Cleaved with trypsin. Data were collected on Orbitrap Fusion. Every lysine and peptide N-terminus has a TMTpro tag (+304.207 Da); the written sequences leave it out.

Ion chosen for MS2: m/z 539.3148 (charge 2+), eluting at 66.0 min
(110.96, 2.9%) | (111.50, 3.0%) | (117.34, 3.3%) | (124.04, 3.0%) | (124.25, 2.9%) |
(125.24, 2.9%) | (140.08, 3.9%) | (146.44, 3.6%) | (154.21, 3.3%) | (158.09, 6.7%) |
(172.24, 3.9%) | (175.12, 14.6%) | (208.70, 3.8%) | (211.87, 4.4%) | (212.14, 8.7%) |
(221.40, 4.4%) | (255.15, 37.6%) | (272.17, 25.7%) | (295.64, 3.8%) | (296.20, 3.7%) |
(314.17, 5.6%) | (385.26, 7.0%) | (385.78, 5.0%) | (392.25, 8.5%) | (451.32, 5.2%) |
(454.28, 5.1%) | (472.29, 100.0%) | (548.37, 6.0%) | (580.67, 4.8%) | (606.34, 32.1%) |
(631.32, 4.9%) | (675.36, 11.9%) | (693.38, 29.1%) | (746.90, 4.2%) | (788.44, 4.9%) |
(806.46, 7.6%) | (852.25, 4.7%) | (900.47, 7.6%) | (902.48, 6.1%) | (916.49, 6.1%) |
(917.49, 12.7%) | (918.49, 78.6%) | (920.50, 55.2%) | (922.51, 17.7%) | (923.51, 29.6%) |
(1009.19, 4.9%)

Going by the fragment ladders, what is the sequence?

From precursor m/z 539.3148 and charge 2+, the neutral mass comes to 1076.615 Da.

y series, read from the C-terminus, starting from water plus a proton (19.018):
y1 175.12: +156.10 = R
y2 272.17: +97.05 = P
y3 385.26: +113.09 = L/I
y4 472.29: +87.03 = S
MH+ exceeds the last y ion by 605.33, corresponding to maybe D + W, after taking off the terminal +304.21; order not shown

Reading from the N-terminal end, the b series starts at a proton (1.007):
b1 392.25: +391.24 = S with the terminal +304.21
b3 606.34: +214.09 = maybe D + V; order not shown
b4 693.38: +87.04 = S
b5 806.46: +113.08 = L/I
Going from the last b ion to the whole peptide (MH+ minus water): 253.15 = maybe P + R; order not shown

Reading, N- to C-terminus: S<gap 214.09>SLPR (unresolved stretches are given as masses). L = Leu or Ile.

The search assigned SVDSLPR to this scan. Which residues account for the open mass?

214.09 = VD (calculated 214.095)
Whole peptide: calculated 1076.615 Da, measured 1076.615.

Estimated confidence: 99%
Annotated peaks:
158.09  y1-NH3
175.12  y1
255.15  y2-NH3
272.17  y2
385.26  y3
392.25  b1
454.28  y4-H2O
472.29  y4
606.34  b3
675.36  b4-H2O
693.38  b4
788.44  b5-H2O
806.46  b5